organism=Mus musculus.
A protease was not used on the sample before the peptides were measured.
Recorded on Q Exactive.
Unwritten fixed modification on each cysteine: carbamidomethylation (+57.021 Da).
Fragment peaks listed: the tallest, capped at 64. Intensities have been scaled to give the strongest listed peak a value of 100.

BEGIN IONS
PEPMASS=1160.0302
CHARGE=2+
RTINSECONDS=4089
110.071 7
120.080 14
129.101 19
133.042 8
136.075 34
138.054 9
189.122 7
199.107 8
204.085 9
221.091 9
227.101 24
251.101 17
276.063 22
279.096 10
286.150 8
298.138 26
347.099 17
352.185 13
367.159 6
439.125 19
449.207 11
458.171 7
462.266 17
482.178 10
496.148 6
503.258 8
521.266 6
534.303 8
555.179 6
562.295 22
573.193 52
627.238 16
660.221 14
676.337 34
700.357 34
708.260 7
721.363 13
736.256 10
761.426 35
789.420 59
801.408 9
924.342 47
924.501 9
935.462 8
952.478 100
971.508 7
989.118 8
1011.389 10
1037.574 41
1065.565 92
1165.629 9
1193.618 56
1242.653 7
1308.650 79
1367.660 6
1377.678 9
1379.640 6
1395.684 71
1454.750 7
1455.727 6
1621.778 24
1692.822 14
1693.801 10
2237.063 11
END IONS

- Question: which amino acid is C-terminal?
  Leucine or isoleucine (L/I).

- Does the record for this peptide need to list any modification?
  None.

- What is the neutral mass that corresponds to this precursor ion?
  The m/z less the proton mass (1.00728), all multiplied by 2, is 2318.046 Da.

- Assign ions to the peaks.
  immonium C(cam) 133.04 | immonium Y 136.08 | y2 189.12 | internal PE-CO 199.11 | internal YG 221.09 | internal PE 227.10 | internal DY-CO 251.10 | internal CD 276.06 | internal DY 279.10 | b2 286.15 | internal PEA 298.14 | internal ACD 347.10 | y3 352.19 | internal CDY 439.13 | b3 449.21 | internal CDYG 496.15 | a4 534.30 | b4 562.30 | internal PEACD 573.19 | y5 627.24 | b5 676.34 | internal PEACDY 736.26 | a6 761.43 | b6 789.42 | b7-NH3 935.46 | b7 952.48 | y9 1011.39 | a8 1037.57 | b8 1065.57 | a9 1165.63 | b9 1193.62 | b10 1308.65 | b11-H2O 1377.68 | b11 1395.68 | b13 1621.78 | b14 1692.82

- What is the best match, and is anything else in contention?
  REYLNLYLQDSPEACDYGL, 0.99

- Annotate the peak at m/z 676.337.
  The peak at m/z 676.337 is assigned to b5, which represents the first 5 residues (REYLN), charge 1+.

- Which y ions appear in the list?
  y2, y3, y5 and y9.